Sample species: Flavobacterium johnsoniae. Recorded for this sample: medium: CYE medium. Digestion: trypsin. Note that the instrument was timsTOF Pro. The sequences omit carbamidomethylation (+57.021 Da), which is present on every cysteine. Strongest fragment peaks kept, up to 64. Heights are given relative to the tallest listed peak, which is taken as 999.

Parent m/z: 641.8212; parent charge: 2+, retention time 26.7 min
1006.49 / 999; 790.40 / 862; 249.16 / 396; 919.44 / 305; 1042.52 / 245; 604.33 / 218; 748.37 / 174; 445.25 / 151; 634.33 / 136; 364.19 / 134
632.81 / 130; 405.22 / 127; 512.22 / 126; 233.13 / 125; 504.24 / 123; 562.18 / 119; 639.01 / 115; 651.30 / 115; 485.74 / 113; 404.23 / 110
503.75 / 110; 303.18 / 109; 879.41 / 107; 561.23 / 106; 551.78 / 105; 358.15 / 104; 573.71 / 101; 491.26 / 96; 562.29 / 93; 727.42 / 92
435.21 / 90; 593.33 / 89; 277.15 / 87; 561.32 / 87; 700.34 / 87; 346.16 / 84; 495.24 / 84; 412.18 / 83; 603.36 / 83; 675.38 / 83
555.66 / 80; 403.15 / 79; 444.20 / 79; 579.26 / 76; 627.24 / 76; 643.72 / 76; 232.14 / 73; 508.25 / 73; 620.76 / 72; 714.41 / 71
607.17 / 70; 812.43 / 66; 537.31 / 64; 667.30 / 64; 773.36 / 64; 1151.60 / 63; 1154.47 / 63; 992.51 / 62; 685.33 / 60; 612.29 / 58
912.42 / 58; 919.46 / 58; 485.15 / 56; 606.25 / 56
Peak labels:
mz,ion
249.16,a_2
277.15,b_2
303.18,y_2
364.19,b_3
404.23,y_3
491.26,y_4
495.24,y_9-NH3^2
503.75,y_9^2
551.78,y_10-NH3^2
604.33,y_5
632.81,p-H2O^2
675.38,y_6
790.40,y_7
879.41,b_8
919.44,y_8
1006.49,y_9
Match: YISEN(+0.98)ALSTQR
ID confidence: confident
Calculated mass: 1281.6201 Da
Precursor error: +6.0 ppm
Share of listed intensity explained: 47%
Cleavages seen: 8 of 10
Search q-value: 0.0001
Organism: Flavobacterium johnsoniae